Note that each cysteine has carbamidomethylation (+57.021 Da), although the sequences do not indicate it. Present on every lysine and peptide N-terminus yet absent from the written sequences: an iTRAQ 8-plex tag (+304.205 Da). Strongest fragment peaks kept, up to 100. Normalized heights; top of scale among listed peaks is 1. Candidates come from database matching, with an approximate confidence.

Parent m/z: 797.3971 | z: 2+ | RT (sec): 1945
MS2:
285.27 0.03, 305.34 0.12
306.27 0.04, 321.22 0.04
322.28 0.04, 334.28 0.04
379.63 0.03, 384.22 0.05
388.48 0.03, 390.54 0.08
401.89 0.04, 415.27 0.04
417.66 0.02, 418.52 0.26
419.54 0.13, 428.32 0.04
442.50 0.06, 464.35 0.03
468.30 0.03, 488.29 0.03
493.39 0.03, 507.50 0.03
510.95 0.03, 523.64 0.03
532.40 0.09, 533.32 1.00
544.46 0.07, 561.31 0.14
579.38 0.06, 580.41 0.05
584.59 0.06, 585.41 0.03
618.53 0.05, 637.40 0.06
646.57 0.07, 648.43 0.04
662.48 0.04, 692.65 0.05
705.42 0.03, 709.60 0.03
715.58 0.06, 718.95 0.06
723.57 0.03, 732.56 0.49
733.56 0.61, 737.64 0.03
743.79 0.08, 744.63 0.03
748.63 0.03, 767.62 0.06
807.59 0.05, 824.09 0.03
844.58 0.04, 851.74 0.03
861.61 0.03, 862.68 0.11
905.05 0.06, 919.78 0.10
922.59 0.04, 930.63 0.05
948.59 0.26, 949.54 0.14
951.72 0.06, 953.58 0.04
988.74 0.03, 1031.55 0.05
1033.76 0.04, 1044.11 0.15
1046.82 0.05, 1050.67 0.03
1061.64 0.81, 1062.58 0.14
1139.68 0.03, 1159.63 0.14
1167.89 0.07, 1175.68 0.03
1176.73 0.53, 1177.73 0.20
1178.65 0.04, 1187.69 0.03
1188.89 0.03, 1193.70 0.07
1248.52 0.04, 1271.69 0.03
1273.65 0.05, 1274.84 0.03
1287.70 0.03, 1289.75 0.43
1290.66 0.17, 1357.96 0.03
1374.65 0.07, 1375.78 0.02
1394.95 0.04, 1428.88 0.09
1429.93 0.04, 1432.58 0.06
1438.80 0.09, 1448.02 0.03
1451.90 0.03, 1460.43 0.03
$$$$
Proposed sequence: IN(deam)ISEGNCPER
Probability correct: 98%
Modified residues: deamidation on N2 | Formula: C58[13C]7H108N19[15N]O24S | Calculated monoisotopic mass: 1592.7771 Da | Mass error: +1.6 ppm | Cleavages seen: 8 of 10 | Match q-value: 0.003 | Measured neutral mass: 1592.780 Da | Order not fixed by the main ion series: P9-R11
Matched peaks:
561.31: y4
732.56: y6
861.61: y7
948.59: y8
1061.64: y9
1176.73: y10
418.52: b1
533.32: b2
646.57: b3
733.56: b4
862.68: b5
919.78: b6
1033.76: b7
1193.70: b8
544.46: y4-NH3
930.63: y8-H2O
1159.63: y10-NH3
1175.68: b8-H2O
390.54: a1
618.53: a3
949.54: y8 isotope
1062.58: y9 isotope
1177.73: y10 isotope

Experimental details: Species: Rattus rattus. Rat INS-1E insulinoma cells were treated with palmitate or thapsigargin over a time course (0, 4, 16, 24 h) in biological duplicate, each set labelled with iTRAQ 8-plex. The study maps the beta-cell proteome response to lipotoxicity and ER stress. Sample details: material: INS-1E insulinoma cells; strain: INS-1E. Digestion was done with trypsin. The instrument in this experiment was LTQ Orbitrap Velos; ions were fragmented by CID. Fragment tolerance: 0.5 m/z.